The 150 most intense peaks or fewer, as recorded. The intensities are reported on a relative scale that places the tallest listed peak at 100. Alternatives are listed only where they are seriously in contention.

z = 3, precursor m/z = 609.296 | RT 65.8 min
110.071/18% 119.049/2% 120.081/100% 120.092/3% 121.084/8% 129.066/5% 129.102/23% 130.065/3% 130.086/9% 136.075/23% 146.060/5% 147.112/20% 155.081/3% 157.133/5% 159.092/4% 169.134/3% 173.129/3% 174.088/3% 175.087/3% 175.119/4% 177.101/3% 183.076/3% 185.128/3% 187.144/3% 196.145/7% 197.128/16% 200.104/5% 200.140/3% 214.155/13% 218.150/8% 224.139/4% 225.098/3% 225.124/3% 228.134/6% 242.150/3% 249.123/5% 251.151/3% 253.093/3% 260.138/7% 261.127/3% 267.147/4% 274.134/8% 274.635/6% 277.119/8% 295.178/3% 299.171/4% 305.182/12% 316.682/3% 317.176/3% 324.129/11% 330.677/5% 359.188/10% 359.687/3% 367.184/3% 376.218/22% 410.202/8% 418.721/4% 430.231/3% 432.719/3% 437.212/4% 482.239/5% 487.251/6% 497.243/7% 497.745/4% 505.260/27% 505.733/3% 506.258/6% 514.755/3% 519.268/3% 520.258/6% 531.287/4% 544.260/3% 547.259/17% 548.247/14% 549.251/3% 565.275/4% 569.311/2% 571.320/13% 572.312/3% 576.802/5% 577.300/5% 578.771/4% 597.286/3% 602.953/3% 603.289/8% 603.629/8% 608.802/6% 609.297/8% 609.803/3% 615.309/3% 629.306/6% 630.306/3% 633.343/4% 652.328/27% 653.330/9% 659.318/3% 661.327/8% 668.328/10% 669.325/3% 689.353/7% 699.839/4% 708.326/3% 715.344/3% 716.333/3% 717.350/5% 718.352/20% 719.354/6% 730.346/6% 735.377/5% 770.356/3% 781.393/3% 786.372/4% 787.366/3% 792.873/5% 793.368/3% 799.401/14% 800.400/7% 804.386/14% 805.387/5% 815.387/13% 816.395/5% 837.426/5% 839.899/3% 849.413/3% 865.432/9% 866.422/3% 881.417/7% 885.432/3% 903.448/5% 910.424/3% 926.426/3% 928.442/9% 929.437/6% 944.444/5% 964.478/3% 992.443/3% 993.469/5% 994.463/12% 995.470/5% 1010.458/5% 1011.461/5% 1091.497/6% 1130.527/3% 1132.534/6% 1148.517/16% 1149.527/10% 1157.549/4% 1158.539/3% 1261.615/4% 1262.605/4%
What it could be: no confident match
Precursor neutral mass: 1824.866 Da

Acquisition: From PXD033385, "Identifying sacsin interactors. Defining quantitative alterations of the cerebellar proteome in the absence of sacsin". Species listed for the study: Homo sapiens and Mus musculus. Experimental condition: strain: C57BL/6; material: cerebellum; genotype: wild type; extract: whole tissue lysate (8 M urea); method: Orbitrap Exploris 480. Enzyme: trypsin. The method of fragmentation was HCD.